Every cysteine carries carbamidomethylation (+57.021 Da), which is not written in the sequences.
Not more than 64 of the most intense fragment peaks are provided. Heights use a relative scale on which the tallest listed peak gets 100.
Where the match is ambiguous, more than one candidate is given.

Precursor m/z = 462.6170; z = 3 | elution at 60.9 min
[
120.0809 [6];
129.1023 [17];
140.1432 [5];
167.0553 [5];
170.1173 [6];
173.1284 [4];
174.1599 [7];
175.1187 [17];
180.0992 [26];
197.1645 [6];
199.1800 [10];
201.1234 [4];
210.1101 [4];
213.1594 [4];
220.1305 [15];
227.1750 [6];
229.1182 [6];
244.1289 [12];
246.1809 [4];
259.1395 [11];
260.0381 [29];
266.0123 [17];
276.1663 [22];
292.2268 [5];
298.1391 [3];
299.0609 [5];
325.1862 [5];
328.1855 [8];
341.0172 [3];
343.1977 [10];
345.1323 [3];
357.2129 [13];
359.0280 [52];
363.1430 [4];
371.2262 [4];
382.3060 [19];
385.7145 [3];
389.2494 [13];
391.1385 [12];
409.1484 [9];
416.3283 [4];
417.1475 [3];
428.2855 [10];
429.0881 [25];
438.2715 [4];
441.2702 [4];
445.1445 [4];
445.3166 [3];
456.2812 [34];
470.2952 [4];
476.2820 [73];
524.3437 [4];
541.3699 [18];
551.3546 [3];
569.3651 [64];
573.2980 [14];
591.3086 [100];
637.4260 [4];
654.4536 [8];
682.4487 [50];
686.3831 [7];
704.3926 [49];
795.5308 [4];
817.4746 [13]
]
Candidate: KDVIILLDSITR, 0.99
Mods: none
Precursor mass error: +0.1 ppm
Intensity explained: 65%
Cleavages seen: 10 of 11
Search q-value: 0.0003
Fragment annotation:
| m/z | ion |
|---|---|
| 173.1284 | int(SI-28) |
| 175.1187 | y1 |
| 199.1800 | int(II-28) |
| 201.1234 | int(SI) |
| 213.1594 | int(VI) |
| 220.1305 | b4-17^2+ |
| 227.1750 | int(II) |
| 229.1182 | int(LD) |
| 244.1289 | b2 |
| 259.1395 | y2-17 |
| 276.1663 | y2 |
| 325.1862 | b3-18 |
| 328.1855 | int(DVI) |
| 343.1977 | b3 |
| 389.2494 | y3 |
| 428.2855 | a4 |
| 438.2715 | b4-18 |
| 441.2702 | int(DVII) |
| 456.2812 | b4 |
| 476.2820 | y4 |
| 541.3699 | a5 |
| 551.3546 | b5-18 |
| 569.3651 | b5 |
| 573.2980 | y5-18 |
| 591.3086 | y5 |
| 654.4536 | a6 |
| 682.4487 | b6 |
| 686.3831 | y6-18 |
| 704.3926 | y6 |
| 795.5308 | b7 |
| 817.4746 | y7 |

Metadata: Digestion enzyme: trypsin. Tandem mass spectra were obtained on Q Exactive HF.